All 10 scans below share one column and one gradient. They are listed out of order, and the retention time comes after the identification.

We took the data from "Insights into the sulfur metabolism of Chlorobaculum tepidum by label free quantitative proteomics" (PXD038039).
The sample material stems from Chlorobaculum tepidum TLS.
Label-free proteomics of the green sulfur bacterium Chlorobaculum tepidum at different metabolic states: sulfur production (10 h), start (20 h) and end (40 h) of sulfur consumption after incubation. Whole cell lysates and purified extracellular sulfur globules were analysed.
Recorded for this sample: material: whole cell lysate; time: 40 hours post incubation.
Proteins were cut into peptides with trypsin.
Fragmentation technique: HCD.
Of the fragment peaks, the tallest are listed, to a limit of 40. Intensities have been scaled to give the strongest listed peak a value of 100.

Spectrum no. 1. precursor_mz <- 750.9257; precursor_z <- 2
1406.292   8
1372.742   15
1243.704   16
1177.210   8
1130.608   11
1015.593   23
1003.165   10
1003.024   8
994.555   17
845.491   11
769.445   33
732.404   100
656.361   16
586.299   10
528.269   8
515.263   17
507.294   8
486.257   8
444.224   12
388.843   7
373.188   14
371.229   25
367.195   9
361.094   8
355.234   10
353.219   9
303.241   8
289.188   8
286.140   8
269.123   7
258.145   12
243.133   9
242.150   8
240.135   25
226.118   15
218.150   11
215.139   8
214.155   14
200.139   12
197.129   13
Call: KEIDGLIPQFAAAK
How sure: 0.99
Assigned peaks: 732.404 (y7), 769.445 (b7), 240.135 (b2-H2O), 371.229 (b3), 1015.593 (y10), 994.555 (b9), 515.263 (internal PQFAA), 1243.704 (y12), 656.361 (b6), 1372.742 (y13), 226.118 (internal PQ), 373.188 (internal PQF), 444.224 (internal PQFA), 258.145 (b2), 200.139 (y2-H2O), 218.150 (y2), 845.491 (y8), 586.299 (internal PQFAAA), 243.133 (internal EI), 353.219 (b3-H2O), 486.257 (b4), 286.140 (internal IDG), 507.294 (y5), 289.188 (y3), 215.139 (internal EI-CO)
Recorded at 125.8 min

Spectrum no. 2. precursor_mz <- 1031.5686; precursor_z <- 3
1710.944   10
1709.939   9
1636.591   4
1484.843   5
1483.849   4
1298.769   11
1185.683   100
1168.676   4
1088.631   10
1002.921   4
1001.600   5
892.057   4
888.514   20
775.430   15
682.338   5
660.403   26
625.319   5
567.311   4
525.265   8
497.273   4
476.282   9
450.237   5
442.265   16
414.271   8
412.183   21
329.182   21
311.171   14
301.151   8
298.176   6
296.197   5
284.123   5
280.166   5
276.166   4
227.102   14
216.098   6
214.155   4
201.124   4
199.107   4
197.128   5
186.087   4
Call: ISQIIGPVVDVDFPEGQLPSILDALTVTR
How sure: 0.99
Assigned peaks: 1185.683 (y11), 660.403 (y6), 329.182 (b3), 412.183 (internal PEGQ), 888.514 (y8), 442.265 (b4), 775.430 (y7), 227.102 (internal PE), 311.171 (b3-H2O), 1298.769 (y12), 1710.944 (y16 13C), 1088.631 (y10), 476.282 (y4), 1709.939 (y16), 414.271 (a4), 525.265 (internal PEGQL), 216.098 (internal SQ), 298.176 (internal LPS), 296.197 (internal PVV), 1484.843 (y14 13C), 1001.600 (y9), 197.128 (internal PV), 280.166 (internal LPS-H2O), 625.319 (internal PVVDVD), 284.123 (internal PEG), 199.107 (internal PE-CO), 276.166 (y2), 201.124 (b2), 1483.849 (y14), 186.087 (internal GQ)
Recorded at 191.5 min

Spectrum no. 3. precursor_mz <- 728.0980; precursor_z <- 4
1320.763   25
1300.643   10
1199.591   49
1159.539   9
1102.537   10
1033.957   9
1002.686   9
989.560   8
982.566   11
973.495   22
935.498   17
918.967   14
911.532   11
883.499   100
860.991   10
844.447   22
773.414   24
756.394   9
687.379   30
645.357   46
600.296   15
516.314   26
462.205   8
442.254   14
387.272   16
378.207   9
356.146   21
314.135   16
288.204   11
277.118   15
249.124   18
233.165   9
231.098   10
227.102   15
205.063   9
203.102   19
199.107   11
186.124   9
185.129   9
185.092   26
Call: TTEFLWQEGHTAHATPEEAQEEVIR
How sure: 0.99
Assigned peaks: 1199.591 (y10), 645.357 (y5), 185.092 (b2-H2O), 516.314 (y4), 773.414 (y6), 973.495 (y8), 844.447 (y7), 356.146 (internal PEE), 203.102 (b2), 249.124 (internal EF-CO), 387.272 (y3), 314.135 (b3-H2O), 277.118 (internal EF), 227.102 (internal PE), 600.296 (y10++), 199.107 (internal TP), 288.204 (y2), 231.098 (internal TE), 1102.537 (y9), 1300.643 (y11), 1159.539 (y20++), 378.207 (y6-H2O++), 756.394 (y6-NH3)
Looks chimeric with: GM(+15.99)SAVNTGKPIQVPVGGEVLGR, 3+, precursor 728.06. Ions: 205.063 (b2), 462.205 (b5), 687.379 (y7), 883.499 (y9), 982.566 (y10), 1320.763 (y13)
Recorded at 117.8 min

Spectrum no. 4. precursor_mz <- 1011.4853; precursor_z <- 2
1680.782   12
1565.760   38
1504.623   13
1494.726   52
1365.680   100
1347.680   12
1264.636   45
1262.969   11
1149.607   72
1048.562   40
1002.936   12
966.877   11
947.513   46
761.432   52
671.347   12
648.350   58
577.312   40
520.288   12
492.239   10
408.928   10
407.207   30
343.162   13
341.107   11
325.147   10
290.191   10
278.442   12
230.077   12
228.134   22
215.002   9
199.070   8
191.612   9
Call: GGLNDAETDTTWLAGITMR
How sure: 0.99
Assigned peaks: 1365.680 (y12), 1149.607 (y10), 648.350 (y6), 761.432 (y7), 1494.726 (y13), 947.513 (y8), 1264.636 (y11), 577.312 (y5), 1048.562 (y9), 1565.760 (y14), 407.207 (y3), 228.134 (b3), 343.162 (internal LND), 1680.782 (y15), 1347.680 (y12-H2O), 520.288 (y4), 230.077 (internal ND), 325.147 (b4-NH3)
Recorded at 154.0 min

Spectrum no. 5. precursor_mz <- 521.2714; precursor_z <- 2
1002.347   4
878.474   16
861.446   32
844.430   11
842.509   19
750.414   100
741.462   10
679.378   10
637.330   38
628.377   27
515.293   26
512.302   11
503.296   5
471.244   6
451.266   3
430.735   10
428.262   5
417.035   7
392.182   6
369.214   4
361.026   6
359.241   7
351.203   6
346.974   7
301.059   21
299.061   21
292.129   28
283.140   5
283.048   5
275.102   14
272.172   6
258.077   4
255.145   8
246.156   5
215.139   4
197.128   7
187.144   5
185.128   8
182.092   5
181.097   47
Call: YQLDYIRA
How sure: 0.99
Assigned peaks: 750.414 (y6), 637.330 (y5), 861.446 (y7-NH3), 292.129 (b2), 878.474 (y7), 275.102 (b2-NH3), 430.735 (y7-H2O++), 359.241 (y3), 392.182 (internal LDY), 246.156 (y2)
Recorded at 97.8 min

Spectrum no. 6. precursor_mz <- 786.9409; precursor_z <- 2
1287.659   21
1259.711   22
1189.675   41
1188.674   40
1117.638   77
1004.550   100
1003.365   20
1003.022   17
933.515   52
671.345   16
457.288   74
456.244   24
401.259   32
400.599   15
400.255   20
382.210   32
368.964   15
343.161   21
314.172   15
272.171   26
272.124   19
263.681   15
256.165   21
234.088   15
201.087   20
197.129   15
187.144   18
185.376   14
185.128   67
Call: LAEAALAFTIDGKPR
How sure: 0.99
Assigned peaks: 1004.550 (y9), 1117.638 (y10), 457.288 (y4), 185.128 (b2), 933.515 (y8), 1189.675 (y11 13C), 1188.674 (y11), 272.171 (y2), 456.244 (b5), 1259.711 (y12), 343.161 (internal AEAA), 256.165 (internal AAL), 201.087 (internal AE), 272.124 (internal AEA), 314.172 (b3)
Recorded at 119.4 min

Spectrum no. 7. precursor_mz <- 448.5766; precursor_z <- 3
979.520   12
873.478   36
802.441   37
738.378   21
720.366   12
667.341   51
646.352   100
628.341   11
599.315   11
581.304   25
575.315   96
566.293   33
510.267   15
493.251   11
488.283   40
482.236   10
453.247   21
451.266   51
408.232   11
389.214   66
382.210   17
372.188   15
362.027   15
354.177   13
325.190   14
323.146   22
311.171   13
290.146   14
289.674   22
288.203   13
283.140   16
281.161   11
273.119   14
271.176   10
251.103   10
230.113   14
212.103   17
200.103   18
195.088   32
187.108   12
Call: GLGHQIATDYIR
How sure: 0.90
Assigned peaks: 451.266 (y3), 667.341 (y5), 566.293 (y4), 323.146 (internal GHQ), 738.378 (y6), 288.203 (y2), 720.366 (y6-H2O), 979.520 (y8), 493.251 (b5), 271.176 (y2-NH3)
Looks chimeric with: AAGATVAGVASVVDR, 3+, precursor 448.58. Ions: 200.103 (b3), 290.146 (y2), 372.188 (b5), 389.214 (y3), 488.283 (y4), 575.315 (y5), 599.315 (b8), 646.352 (y6), 802.441 (y8), 873.478 (y9)
Recorded at 99.6 min

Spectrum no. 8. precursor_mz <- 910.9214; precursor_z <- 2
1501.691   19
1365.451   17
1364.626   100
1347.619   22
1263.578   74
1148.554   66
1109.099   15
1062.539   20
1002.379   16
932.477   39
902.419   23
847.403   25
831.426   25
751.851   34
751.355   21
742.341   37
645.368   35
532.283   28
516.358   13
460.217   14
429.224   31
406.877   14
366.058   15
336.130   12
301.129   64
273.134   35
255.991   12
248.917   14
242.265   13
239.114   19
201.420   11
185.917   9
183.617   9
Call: GVYHTDSETGELSGNVR
How sure: 0.99
Assigned peaks: 1364.626 (y13), 1263.578 (y12), 1148.554 (y11), 301.129 (internal YH), 932.477 (y9), 742.341 (y14-H2O++), 273.134 (internal YH-CO), 645.368 (y6), 532.283 (y5), 831.426 (y8), 239.114 (internal HT), 1501.691 (y14)
Recorded at 65.0 min

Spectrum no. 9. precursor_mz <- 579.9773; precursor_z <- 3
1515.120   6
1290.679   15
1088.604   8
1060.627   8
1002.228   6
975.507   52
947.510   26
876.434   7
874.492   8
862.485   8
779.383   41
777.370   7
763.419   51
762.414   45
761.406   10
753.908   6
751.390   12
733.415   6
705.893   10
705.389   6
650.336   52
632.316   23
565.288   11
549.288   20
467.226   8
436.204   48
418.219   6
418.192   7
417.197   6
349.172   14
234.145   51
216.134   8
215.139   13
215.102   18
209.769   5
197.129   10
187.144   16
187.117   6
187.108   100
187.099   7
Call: DVNFRFPVLTISDSK
How sure: 0.99
Assigned peaks: 187.108 (a2), 650.336 (y6), 975.507 (b8), 234.145 (y2), 763.419 (y7), 436.204 (y4), 762.414 (y13++), 779.383 (b6), 947.510 (a8), 632.316 (b5), 549.288 (y5), 215.102 (b2), 187.144 (internal LT-CO), 349.172 (y3), 215.139 (internal LT), 751.390 (a6), 565.288 (internal NFRF), 705.893 (y12++ 13C), 197.129 (internal PV), 862.485 (y8), 216.134 (y2-H2O), 876.434 (b7), 418.192 (y4-H2O), 418.219 (internal NFR), 753.908 (y13-NH3++), 705.389 (y12++), 417.197 (internal TISD)
Recorded at 153.5 min

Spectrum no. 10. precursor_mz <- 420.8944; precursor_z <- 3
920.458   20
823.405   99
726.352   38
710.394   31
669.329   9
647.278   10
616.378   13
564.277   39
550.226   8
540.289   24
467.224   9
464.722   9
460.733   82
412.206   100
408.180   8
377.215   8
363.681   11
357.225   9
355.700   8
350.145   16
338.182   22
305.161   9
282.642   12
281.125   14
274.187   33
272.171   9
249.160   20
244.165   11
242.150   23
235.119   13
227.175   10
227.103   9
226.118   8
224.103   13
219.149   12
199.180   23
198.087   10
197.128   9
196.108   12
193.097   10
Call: GIAVPPGEHEVR
How sure: 0.99
Assigned peaks: 412.206 (y7++), 823.405 (y7), 460.733 (y8++), 726.352 (y6), 274.187 (y2), 540.289 (y4), 242.150 (b3), 920.458 (y8), 363.681 (y6++), 647.278 (internal PPGEHE), 197.128 (internal VP), 669.329 (y5), 550.226 (internal PGEHE)
Recorded at 64.3 min